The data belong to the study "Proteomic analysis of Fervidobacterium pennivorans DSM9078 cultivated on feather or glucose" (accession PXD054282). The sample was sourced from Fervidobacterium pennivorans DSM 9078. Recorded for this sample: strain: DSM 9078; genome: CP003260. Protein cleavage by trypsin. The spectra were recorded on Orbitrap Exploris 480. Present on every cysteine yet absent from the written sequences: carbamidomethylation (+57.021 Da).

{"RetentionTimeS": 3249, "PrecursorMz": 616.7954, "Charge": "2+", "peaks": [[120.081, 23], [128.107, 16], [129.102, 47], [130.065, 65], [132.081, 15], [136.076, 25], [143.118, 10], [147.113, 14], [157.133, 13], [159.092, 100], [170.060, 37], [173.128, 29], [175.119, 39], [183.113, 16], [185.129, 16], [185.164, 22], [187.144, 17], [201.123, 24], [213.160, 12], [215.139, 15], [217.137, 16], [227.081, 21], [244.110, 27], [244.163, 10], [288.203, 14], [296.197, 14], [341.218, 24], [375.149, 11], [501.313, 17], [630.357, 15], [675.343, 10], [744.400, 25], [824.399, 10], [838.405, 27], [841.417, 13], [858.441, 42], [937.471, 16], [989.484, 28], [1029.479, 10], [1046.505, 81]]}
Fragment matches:
mz,ion
175.119,y1
288.203,y2
501.313,y4
630.357,y5
744.400,y6
858.441,y7
989.484,y8
1046.505,y9
244.110,b2
375.149,b3
841.417,y7-17
1029.479,y9-17
185.164,VL-28 internal
213.160,VL internal
159.092,imm W
Best match: WGMNNENVLR
Confidence: 99%
Chemical formula: C52H81N17O16S | Intensity explained: 46% | Cleavages seen: 8 of 9 | Protein: histidine kinase (Ferpe_0987, H9UC54) | Location: 235-244 | Taxon: Fervidobacterium pennivorans | Observed mass: 1231.576 Da | Stretches of unproven order: N7-V8